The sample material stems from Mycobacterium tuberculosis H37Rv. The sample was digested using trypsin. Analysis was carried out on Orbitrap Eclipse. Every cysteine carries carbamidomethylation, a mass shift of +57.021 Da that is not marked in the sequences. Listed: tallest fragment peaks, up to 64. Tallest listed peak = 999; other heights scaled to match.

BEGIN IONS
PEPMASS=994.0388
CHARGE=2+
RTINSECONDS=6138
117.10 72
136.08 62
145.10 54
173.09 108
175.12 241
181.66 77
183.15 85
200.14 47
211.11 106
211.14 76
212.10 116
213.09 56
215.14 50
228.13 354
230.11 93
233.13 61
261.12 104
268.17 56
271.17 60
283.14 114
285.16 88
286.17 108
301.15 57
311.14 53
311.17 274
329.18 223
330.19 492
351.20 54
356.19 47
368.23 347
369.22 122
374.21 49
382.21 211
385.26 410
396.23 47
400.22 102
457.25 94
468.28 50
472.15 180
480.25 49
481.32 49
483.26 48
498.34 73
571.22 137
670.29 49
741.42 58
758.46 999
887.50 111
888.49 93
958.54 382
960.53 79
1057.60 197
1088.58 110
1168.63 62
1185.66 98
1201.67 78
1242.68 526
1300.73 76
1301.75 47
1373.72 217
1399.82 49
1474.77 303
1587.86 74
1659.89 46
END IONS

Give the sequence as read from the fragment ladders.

The precursor ion (m/z 994.0388, charge 2+) has a neutral mass of 1986.063 Da.

Starting from water plus a proton (19.018), the y series reads from the C-terminus:
y1 175.12: +156.10 = R
y3 385.26: +210.14 = a gap that could be L/I + P
y4 498.34: +113.08 = L/I
y6 758.46: +260.12 = a gap that could be L/I + M(+15.99), or P + Y
y7 887.50: +129.04 = E
y8 958.54: +71.04 = A
y9 1057.60: +99.06 = V
y10 1185.66: +128.06 = Q
y11 1242.68: +57.02 = G
y12 1373.72: +131.04 = M
y13 1474.77: +101.05 = T
y14 1587.86: +113.09 = L/I
Last y ion to MH+: 399.21 = a gap that this step does not resolve

b ions: N-terminus first, starting mass one proton (1.007):
b2 228.13: +227.12 = a gap that could be A + R, or L/I + N, or Q + V
b3 329.18: +101.05 = T
b4 400.22: +71.04 = A

These steps get as far as [gap 227.12]TALTMGQVAE[gap 260.12]L[gap 210.14]R, leaving the gaps open. L is written for L/I.

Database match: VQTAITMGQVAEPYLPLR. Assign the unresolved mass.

Gap 227.12 -> VQ (227.127)
Gap 260.12 -> PY (260.116)
Gap 210.14 -> PL (210.137)
Its calculated mass is 1986.061 Da, and the precursor gives 1986.063.

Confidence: very strong
Assignments:
mz,ion
175.12,y1
385.26,y3
498.34,y4
758.46,y6
887.50,y7
958.54,y8
1057.60,y9
1185.66,y10
1242.68,y11
1373.72,y12
1474.77,y13
1587.86,y14
228.13,b2
329.18,b3
400.22,b4
271.17,y2-NH3
368.23,y3-NH3
741.42,y6-NH3
1168.63,y10-NH3
211.11,b2-NH3
311.17,b3-H2O
382.21,b4-H2O
200.14,a2
145.10,internal TA-CO
173.09,internal TA
183.15,internal LP-CO
211.14,internal LP
212.10,internal QT-H2O
215.14,internal IT
230.11,internal QT
233.13,internal PY-CO
261.12,internal PY
268.17,internal TAI-H2O
283.14,internal QTA-H2O
285.16,internal GQV
286.17,internal TAI
301.15,internal QTA
356.19,internal GQVA
374.21,internal PYL
136.08,imm(Y)